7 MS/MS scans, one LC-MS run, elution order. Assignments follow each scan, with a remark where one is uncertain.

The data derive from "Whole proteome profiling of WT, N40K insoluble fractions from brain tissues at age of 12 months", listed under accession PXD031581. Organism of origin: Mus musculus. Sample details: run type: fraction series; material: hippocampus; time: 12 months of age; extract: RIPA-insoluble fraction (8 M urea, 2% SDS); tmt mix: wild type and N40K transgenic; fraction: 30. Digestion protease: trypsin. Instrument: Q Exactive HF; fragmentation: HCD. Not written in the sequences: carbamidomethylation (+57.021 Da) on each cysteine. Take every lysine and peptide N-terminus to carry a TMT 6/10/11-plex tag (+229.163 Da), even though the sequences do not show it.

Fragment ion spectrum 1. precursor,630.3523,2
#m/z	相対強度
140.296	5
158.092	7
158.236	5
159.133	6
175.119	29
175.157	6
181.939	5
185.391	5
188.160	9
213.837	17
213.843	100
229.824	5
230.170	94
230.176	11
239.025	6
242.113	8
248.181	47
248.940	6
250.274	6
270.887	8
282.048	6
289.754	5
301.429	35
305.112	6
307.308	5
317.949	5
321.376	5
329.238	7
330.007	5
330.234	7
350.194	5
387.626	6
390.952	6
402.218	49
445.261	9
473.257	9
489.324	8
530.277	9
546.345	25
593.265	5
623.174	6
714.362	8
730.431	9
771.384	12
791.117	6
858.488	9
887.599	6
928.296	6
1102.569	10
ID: GDAGP[Oxidation]AGP[Oxidation]K (0.50); or none of these (0.50)
Peak labels:
  489.324 y2
  546.345 y3
  730.431 y5
  858.488 y7
  402.218 b2
  473.257 b3
  530.277 b4
  714.362 b6
  771.384 b7
  445.261 a3
  242.113 internal AGP[Oxidation]
  230.170 intact tag

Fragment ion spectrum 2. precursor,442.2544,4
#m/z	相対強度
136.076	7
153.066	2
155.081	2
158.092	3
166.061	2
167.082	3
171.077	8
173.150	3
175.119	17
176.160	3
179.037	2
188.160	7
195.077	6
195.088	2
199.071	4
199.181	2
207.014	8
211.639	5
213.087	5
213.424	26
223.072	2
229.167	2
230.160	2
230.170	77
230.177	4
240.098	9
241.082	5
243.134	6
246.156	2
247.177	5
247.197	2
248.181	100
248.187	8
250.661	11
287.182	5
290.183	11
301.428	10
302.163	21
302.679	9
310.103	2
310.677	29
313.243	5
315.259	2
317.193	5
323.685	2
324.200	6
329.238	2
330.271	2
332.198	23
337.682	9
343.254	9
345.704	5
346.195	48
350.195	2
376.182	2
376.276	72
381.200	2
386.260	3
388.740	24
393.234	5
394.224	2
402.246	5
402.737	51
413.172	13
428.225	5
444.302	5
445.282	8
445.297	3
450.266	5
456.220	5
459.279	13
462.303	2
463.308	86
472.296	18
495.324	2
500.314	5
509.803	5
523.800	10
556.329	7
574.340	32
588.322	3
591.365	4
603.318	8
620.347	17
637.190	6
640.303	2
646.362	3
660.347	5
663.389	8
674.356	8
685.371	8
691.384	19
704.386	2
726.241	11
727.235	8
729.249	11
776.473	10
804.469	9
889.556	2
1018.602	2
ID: RD[Dehydrated]HALLEEQSK (0.85); or none of these (0.15)
PTMs: dehydration on D2
Order not shown by the fragments: R1-H3
Peak labels:
  376.276 y1
  463.308 y2
  591.365 y3
  620.347 b3
  310.677 b3^2
  691.384 b4
  346.195 b4^2
  804.469 b5
  402.737 b5^2
  459.279 b6^2
  523.800 b7^2
  588.322 b8^2
  445.297 y2-H2O
  574.340 y3-NH3
  287.182 y3-H2O^2
  603.318 b3-NH3
  302.163 b3-NH3^2
  674.356 b4-NH3
  337.682 b4-NH3^2
  394.224 b5-NH3^2
  663.389 a4
  776.473 a5
  243.134 internal LE
  230.170 intact tag

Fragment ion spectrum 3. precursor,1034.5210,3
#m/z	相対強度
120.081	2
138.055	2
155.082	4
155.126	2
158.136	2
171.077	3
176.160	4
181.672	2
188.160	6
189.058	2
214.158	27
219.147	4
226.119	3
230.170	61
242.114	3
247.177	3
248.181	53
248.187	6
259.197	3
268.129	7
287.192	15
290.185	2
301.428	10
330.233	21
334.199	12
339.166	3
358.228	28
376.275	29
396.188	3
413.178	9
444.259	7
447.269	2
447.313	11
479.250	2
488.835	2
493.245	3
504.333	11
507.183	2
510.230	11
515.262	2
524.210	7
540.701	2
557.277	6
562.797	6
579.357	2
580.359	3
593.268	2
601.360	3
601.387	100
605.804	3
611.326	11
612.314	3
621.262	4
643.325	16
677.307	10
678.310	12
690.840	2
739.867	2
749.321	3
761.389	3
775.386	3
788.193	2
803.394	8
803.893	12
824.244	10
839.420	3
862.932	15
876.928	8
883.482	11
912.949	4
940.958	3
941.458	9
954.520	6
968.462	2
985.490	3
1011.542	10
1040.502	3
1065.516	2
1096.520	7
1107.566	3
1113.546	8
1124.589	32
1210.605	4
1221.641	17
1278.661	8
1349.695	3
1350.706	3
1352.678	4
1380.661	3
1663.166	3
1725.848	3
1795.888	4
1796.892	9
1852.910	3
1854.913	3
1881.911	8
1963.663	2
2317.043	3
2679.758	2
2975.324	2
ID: GTGSQGPRGPPGPPGPQGESRTGPPGSTGSR picked at isotope +2 (0.50); or GTGSQGPRGPPGPPGPQ[Deamidated]GESRTGPPGSTGSR picked at isotope +1 (0.10); or none of these (0.40)
Peak labels, assuming the first:
  1065.516 y23^2
  287.192 b1
  1124.589 b10
  562.797 b10^2
  1221.641 b11
  611.326 b11^2
  1278.661 b12
  643.325 b5-NH3
  1107.566 b10-NH3
  259.197 a1
  230.170 intact tag

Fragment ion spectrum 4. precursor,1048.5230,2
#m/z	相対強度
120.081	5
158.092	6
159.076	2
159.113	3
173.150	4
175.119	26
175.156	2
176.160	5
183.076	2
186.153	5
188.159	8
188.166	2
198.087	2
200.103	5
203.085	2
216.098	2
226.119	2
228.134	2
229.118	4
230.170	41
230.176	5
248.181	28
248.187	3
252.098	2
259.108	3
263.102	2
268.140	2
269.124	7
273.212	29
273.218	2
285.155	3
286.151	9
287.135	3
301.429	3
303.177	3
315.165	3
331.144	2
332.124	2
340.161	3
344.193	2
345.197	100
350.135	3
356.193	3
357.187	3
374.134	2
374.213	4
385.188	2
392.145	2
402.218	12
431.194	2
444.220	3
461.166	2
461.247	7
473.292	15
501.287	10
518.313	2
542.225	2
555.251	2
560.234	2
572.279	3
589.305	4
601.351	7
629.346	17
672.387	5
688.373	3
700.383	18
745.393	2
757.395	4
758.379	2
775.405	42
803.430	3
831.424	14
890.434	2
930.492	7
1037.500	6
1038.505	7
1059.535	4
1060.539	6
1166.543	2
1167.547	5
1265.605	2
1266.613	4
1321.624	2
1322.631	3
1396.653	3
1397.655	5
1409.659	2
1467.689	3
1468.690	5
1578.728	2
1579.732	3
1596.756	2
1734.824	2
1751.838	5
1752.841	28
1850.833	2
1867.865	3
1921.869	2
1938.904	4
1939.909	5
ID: N[Deamidated]GVQAMVEFDSVQSAQR (0.99)
PTMs: deamidation on N1
Order not shown by the fragments: none
Peak labels:
  175.119 y1
  303.177 y2
  374.213 y3
  461.247 y4
  589.305 y5
  688.373 y6
  775.405 y7
  890.434 y8
  1037.500 y9
  1166.543 y10
  1265.605 y11
  1396.653 y12
  1467.689 y13
  1751.838 y16
  345.197 b1
  402.218 b2
  501.287 b3
  629.346 b4
  700.383 b5
  831.424 b6
  930.492 b7
  1059.535 b8
  1321.624 b10
  158.092 y1-NH3
  286.151 y2-NH3
  357.187 y3-NH3
  444.220 y4-NH3
  572.279 y5-NH3
  757.395 y7-H2O
  758.379 y7-NH3
  1578.728 y14-NH3
  1734.824 y16-NH3
  385.188 b2-NH3
  473.292 a3
  601.351 a4
  672.387 a5
  803.430 a6
  159.076 internal SA
  198.087 internal QS-H2O
  200.103 internal QA
  203.085 internal AM
  216.098 internal QS
  228.134 internal VQ
  229.118 internal VE
  263.102 internal FD
  269.124 internal QSA-H2O
  285.155 internal GVQ
  287.135 internal QSA
  315.165 internal SVQ
  331.144 internal QAM
  332.124 internal FDS-H2O
  350.135 internal FDS
  356.193 internal GVQA
  374.134 internal EFD-H2O
  392.145 internal EFD
  431.194 internal AMVE
  120.081 immonium F
  230.170 intact tag
  1038.505 y9 13C
  1060.539 b8 13C
  1322.631 b10 13C
  1579.732 y14-NH3 13C

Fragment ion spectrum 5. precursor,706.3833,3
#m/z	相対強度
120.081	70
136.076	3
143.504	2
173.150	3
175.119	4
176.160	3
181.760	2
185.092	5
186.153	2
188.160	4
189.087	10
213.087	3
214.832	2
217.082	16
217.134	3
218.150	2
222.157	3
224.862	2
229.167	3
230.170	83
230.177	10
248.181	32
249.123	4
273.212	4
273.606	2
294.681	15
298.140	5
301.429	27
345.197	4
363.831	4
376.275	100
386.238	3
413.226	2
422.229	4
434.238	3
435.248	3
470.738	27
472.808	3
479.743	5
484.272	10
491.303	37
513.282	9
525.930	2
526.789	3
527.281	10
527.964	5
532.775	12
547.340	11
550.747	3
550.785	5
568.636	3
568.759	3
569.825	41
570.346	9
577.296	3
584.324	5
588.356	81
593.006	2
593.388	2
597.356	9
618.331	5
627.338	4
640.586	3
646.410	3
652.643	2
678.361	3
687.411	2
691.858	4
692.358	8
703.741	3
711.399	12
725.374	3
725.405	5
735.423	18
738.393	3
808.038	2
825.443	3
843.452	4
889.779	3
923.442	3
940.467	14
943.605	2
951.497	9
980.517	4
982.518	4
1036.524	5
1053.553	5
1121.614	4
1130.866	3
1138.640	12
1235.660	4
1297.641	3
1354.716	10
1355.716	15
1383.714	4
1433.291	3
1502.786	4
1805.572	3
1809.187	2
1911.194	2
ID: DRINDD[Dehydrated]LISEFPDK (0.85); or none of these (0.15)
PTMs: dehydration on D6
Order not shown by the fragments: R2-D5
Peak labels:
  376.275 y1
  491.303 y2
  588.356 y3
  294.681 y3^2
  735.423 y4
  951.497 y6
  345.197 b1
  843.452 b5
  422.229 b5^2
  940.467 b6
  470.738 b6^2
  1053.553 b7
  527.281 b7^2
  627.338 b9^2
  691.858 b10^2
  570.346 y3-H2O
  484.272 b2-NH3
  597.356 b3-NH3
  711.399 b4-NH3
  825.443 b5-H2O
  413.226 b5-H2O^2
  923.442 b6-NH3
  1036.524 b7-NH3
  1235.660 b9-H2O
  618.331 b9-H2O^2
  185.092 internal PD-CO
  189.087 internal SE-CO
  213.087 internal PD
  217.082 internal SE
  120.081 immonium F
  230.170 intact tag

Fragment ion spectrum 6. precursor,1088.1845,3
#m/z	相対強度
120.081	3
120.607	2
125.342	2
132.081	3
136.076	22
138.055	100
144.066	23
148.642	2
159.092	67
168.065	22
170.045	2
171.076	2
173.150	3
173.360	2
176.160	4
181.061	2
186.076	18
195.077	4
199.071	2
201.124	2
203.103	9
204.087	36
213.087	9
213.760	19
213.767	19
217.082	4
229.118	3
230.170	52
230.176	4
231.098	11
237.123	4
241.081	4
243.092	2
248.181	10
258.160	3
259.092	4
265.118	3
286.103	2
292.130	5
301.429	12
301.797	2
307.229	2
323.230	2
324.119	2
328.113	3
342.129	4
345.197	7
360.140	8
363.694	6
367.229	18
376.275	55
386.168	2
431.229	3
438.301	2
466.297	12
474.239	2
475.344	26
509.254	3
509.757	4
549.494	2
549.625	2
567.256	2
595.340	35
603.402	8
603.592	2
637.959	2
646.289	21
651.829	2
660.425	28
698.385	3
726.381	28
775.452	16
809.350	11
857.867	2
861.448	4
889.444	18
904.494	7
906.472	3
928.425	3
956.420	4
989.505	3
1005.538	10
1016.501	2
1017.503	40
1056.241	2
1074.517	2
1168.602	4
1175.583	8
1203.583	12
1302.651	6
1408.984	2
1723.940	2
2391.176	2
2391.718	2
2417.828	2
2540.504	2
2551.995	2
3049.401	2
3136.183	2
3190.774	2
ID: HVEMYQWVETEESSEYTEDGQVK picked at isotope +1 (0.99)
PTMs: only the fixed ones
Order not shown by the fragments: E9-E15
Peak labels:
  376.275 y1
  475.344 y2
  603.402 y3
  660.425 y4
  775.452 y5
  904.494 y6
  1005.538 y7
  1168.602 y8
  367.229 b1
  466.297 b2
  595.340 b3
  726.381 b4
  363.694 b4^2
  889.444 b5
  1017.503 b6
  509.254 b6^2
  1203.583 b7
  1302.651 b8
  651.829 b8^2
  438.301 a2
  698.385 a4
  861.448 a5
  989.505 a6
  1175.583 a7
  199.071 internal ES-H2O
  201.124 internal VE-CO
  203.103 internal ET-CO
  213.087 internal ET-H2O
  217.082 internal ES
  229.118 internal VE
  231.098 internal ET
  237.123 internal YT-CO
  241.081 internal EE-H2O
  259.092 internal EE
  265.118 internal YT
  292.130 internal YQ
  342.129 internal ETE-H2O
  360.140 internal ETE
  136.076 immonium Y
  159.092 immonium W
  230.170 intact tag
  509.757 b6^2 13C

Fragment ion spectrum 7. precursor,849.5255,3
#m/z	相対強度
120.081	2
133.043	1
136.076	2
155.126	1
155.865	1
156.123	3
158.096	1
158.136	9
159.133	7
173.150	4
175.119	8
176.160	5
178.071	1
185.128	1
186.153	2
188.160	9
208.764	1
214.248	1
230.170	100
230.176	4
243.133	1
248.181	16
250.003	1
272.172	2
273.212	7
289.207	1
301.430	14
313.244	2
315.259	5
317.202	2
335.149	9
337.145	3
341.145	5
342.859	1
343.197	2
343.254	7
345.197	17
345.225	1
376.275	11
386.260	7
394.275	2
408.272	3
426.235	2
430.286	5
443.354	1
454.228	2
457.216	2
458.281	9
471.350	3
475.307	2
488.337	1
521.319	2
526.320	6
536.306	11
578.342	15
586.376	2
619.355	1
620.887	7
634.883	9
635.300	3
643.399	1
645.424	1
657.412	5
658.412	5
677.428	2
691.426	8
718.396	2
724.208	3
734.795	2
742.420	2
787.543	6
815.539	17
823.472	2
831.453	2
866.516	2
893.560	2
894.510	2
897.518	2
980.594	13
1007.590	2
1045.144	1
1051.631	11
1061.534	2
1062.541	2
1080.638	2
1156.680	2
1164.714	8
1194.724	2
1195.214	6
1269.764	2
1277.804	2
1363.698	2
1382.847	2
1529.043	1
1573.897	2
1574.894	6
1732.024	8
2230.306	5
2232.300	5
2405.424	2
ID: DLKPENLLLASKCK picked at isotope +1 (0.99)
PTMs: only the fixed ones
Order not shown by the fragments: P4-E5
Peak labels:
  376.275 y1
  536.306 y2
  893.560 y3
  980.594 y4
  1051.631 y5
  526.320 y5^2
  1164.714 y6
  1277.804 y7
  345.197 b1
  458.281 b2
  815.539 b3
  408.272 b3^2
  521.319 b5^2
  578.342 b6^2
  634.883 b7^2
  691.426 b8^2
  317.202 a1
  430.286 a2
  787.543 a3
  341.145 internal PEN
  454.228 internal PENL
  133.043 immonium C(cam)
  230.170 intact tag